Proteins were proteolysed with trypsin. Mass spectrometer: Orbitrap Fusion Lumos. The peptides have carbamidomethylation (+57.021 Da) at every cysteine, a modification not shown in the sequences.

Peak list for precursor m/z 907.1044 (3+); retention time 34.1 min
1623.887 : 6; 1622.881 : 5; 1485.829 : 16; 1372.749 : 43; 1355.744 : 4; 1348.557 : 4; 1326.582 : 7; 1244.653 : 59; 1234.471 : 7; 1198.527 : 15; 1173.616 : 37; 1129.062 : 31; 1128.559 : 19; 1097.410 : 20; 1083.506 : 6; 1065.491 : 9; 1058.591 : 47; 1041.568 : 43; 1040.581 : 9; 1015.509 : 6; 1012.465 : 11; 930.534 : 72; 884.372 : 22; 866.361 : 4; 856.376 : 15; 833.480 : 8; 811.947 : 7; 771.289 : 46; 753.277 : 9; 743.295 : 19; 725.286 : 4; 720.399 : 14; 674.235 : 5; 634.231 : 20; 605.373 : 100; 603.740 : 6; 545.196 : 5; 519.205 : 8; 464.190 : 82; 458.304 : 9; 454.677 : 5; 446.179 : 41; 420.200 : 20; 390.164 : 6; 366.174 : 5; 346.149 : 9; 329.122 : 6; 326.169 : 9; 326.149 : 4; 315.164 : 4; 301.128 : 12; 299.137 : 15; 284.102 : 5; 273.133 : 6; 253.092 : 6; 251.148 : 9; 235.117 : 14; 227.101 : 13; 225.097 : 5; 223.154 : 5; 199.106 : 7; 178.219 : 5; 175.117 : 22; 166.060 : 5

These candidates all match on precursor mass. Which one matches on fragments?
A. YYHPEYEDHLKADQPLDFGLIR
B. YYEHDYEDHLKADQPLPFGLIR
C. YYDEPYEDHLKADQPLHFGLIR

YYHPEYEDHLKADQPLDFGLIR (A).

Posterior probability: 98%
Identified fragments:
175.117 → y1
458.304 → y4
605.373 → y5
720.399 → y6
833.480 → y7
930.534 → y8
1058.591 → y9
1173.616 → y10
1244.653 → y11
1372.749 → y12
1485.829 → y13
1622.881 → y14
811.947 → y14^2
1015.509 → y17^2
1128.559 → y19^2
464.190 → b3
1097.410 → b8
1234.471 → b9
1040.581 → y9-H2O
1041.568 → y9-NH3
446.179 → b3-H2O
299.137 → a2
199.106 → int(PE-CO)
223.154 → int(HL-CO)
225.097 → int(DH-CO)
227.101 → int(PE)
235.117 → int(HP)
251.148 → int(HL)
253.092 → int(DH)
273.133 → int(YH-CO)
301.128 → int(YH)
315.164 → int(KAD)
326.169 → int(PLD)
366.174 → int(DHL)
390.164 → int(PEY)
519.205 → int(PEYE)
545.196 → int(YEDH)
634.231 → int(PEYED)
771.289 → int(PEYEDH)
1129.062 → y19^2 isotope
1623.887 → y14 isotope